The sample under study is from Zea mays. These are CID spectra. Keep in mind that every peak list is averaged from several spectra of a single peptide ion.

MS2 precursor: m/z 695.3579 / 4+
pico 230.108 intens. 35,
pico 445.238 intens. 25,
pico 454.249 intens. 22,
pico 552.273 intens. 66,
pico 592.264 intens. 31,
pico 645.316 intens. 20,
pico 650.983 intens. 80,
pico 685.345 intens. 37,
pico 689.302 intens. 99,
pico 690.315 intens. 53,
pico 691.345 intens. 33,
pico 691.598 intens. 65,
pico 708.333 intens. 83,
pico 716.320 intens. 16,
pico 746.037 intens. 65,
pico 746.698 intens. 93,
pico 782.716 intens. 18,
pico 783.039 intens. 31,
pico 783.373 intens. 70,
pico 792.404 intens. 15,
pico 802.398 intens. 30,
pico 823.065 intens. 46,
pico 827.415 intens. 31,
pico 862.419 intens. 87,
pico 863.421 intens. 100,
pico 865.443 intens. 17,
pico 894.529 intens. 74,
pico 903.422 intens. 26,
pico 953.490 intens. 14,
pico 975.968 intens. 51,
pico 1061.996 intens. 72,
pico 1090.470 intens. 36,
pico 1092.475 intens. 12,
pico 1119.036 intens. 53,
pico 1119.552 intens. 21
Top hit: VTLTQIGDPEAHFGLLSHPENLFDK, probability 90%
Chemical formula: C126H192N32O39
Calculated mass: 2777.4024 Da
Share of listed intensity explained: 33%
Interpreted peaks:
862.419,y7
685.345,y12++
827.415,y14++
975.968,y17++
650.983,y17+++
1061.996,y19++
708.333,y19+++
746.037,y20+++
645.316,y23++++
716.320,internal-PENLFD